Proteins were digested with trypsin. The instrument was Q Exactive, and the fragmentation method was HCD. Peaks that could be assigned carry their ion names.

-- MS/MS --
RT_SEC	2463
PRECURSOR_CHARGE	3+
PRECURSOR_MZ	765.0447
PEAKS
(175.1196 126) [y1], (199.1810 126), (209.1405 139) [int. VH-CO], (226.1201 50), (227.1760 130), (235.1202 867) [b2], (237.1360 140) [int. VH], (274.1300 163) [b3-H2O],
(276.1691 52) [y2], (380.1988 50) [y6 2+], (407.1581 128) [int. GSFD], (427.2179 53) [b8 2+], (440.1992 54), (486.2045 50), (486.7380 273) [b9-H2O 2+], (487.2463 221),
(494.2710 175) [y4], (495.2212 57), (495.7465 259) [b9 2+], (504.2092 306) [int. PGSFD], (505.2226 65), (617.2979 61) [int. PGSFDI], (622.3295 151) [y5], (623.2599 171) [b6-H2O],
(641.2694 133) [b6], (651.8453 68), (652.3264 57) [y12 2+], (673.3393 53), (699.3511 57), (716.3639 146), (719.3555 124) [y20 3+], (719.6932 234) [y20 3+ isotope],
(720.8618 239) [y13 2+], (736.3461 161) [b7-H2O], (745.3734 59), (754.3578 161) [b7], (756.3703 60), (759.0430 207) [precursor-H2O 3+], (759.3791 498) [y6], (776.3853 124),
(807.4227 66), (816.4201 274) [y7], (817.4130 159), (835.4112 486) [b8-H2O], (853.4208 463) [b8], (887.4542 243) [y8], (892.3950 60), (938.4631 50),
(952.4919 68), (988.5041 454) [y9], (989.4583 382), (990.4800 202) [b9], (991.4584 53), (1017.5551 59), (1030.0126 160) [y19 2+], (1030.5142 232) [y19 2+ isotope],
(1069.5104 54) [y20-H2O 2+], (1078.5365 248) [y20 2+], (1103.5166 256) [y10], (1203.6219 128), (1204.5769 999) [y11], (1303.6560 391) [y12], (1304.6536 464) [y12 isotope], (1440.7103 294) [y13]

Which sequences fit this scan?
HPGSFDIVHVTDTAGHQFATR [99%]